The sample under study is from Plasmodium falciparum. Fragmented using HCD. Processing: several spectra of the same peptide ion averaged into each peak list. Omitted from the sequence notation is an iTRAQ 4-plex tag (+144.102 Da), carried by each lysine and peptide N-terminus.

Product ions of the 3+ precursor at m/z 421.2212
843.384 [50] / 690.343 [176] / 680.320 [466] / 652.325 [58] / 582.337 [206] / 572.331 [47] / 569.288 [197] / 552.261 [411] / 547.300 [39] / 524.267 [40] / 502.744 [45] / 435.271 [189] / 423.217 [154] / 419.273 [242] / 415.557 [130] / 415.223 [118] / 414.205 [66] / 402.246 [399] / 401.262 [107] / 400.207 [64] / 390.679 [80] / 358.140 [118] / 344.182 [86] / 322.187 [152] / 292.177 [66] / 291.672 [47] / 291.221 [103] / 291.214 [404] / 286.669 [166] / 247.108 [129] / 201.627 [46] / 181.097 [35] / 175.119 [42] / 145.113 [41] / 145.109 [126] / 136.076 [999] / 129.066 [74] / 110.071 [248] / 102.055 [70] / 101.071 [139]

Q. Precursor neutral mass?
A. 1260.642 Da, found by subtracting 1.00728 from the m/z and multiplying the difference by 3.

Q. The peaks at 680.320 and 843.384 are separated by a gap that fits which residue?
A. Gap: 163.064 | Match: tyrosine (Y) | Residue mass: 163.063

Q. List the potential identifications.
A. FMEQYQK
Conf.: 99%
Close rivals: none found

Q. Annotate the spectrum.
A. imm. Q (101.07) | imm. E (102.06) | imm. Y (136.08) | tag ion (145.11) | y2-NH3++ (201.63) | y1+ (291.21) | y3++ (291.67) | b1+ (292.18) | y2-H2O+ (401.26) | y2-NH3+ (402.25) | y2+ (419.27) | b2+ (423.22) | a3+ (524.27) | b3+ (552.26) | y3+ (582.34) | a4+ (652.33) | b4+ (680.32) | b5+ (843.38)